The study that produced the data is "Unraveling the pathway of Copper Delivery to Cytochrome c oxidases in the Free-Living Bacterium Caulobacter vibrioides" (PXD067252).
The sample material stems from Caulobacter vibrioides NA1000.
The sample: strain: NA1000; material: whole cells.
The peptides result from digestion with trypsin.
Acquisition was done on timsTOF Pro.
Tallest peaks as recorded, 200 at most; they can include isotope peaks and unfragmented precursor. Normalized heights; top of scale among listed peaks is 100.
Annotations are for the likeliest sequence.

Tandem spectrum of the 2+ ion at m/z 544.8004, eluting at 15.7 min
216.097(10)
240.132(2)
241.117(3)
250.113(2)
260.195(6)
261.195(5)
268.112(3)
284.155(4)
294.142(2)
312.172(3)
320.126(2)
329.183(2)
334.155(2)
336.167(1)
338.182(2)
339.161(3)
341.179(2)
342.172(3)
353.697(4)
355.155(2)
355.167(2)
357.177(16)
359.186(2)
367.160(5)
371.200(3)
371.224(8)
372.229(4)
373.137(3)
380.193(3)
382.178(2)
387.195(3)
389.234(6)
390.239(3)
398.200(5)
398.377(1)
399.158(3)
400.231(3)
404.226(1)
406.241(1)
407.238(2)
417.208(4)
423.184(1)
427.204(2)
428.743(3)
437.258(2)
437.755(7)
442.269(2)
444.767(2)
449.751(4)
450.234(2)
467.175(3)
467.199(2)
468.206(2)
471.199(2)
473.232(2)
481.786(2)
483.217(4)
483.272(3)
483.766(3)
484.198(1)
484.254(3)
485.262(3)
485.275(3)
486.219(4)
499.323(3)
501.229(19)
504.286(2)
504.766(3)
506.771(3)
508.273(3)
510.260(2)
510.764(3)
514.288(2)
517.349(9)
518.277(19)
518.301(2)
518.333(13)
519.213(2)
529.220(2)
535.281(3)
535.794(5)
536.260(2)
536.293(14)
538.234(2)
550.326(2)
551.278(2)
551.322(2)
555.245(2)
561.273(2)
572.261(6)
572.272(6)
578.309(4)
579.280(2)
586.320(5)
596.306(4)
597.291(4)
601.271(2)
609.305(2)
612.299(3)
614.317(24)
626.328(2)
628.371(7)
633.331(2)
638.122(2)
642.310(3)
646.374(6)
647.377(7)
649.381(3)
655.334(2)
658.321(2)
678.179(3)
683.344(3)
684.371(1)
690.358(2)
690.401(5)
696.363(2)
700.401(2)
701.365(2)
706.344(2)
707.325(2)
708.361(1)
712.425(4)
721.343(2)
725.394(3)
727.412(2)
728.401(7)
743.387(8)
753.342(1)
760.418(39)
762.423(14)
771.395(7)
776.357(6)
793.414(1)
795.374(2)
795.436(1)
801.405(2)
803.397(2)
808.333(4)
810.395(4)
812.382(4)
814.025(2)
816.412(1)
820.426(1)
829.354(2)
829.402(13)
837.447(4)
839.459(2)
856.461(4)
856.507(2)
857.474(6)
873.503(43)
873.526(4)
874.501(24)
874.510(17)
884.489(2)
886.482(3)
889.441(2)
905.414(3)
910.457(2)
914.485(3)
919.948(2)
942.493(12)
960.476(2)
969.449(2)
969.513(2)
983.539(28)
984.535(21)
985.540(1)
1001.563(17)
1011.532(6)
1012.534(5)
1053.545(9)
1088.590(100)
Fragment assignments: 216.097: b2 | 260.195: y2 | 329.183: b3 | 342.172: b6-NH3++ | 357.177: LNE internal | 371.224: y3-H2O | 372.229: y3-H2O iso1 | 389.234: y3 | 390.239: y3 iso1 | 428.743: y7-NH3++ | 437.258: y7++ | 499.323: y4-H2O | 501.229: NEKE internal | 535.794: precursor-H2O++ | 536.293: precursor-NH3++ | 555.245: b5-NH3 | 572.272: b5 | 628.371: y5-H2O | 646.374: y5 | 683.344: b6-NH3 | 743.387: y6-NH3 | 760.418: y6 | 801.405: a7 | 812.382: b7-NH3 | 829.402: b7 | 856.461: y7-NH3 | 873.503: y7 | 874.501: y7 iso1 | 874.510: y7 iso1 | 942.493: b8 | 983.539: y8-H2O | 984.535: y8-H2O iso1 | 985.540: y8-H2O iso2 | 1001.563: y8 | 1088.590: precursor
First choice: SQLNEKELK
Match confidence: firm
Error: -1.0 ppm; Explained intensity: 51%; Bonds covered: 8 of 8; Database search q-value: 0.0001; Protein: TonB-dependent outer membrane receptor ChvT (chvT, A0A0H3CCA6); Location: 484-492; Protein's organism: Caulobacter vibrioides